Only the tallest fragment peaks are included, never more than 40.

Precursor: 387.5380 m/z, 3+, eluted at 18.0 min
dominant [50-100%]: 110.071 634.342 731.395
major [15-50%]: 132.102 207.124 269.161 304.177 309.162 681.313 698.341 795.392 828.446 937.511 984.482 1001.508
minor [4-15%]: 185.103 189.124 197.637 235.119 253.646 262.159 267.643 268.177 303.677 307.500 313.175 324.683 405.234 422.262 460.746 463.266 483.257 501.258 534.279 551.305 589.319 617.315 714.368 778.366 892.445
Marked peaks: 132.102 [y1]; 269.161 [y2]; 463.266 [y4]; 422.262 [b3]; 551.305 [b4]; 698.341 [b5]; 795.392 [b6]; 892.445 [b7]; 268.177 [b2-NH3]; 405.234 [b3-NH3]; 534.279 [b4-NH3]; 267.643 [b4-NH3 2+]; 634.342 [b5-CH4SO]; 681.313 [b5-NH3]; 731.395 [b6-CH4SO]; 778.366 [b6-NH3]; 828.446 [b7-CH4SO]; 207.124 [int. PH-CO]; 235.119 [int. PH]; 110.071 [immonium H]
First choice: KRHEM[+15.9949]PPHI (99%)
Error: +0.1 ppm
Matched intensity: 70%
Bonds covered: 6 of 8
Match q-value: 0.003
Precursor neutral mass: 1159.592 Da

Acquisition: Sampled organism(s): Homo sapiens. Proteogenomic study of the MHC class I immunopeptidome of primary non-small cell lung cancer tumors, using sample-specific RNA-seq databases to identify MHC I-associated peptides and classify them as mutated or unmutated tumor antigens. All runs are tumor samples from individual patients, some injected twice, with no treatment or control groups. Sample conditions: material: lung tumor tissue; clinical group: non-small cell lung carcinoma; extract: MHC class I immunoprecipitation (W6/32), eluted peptides. Measurement was carried out with no protease digestion. Instrument used: orbitrap.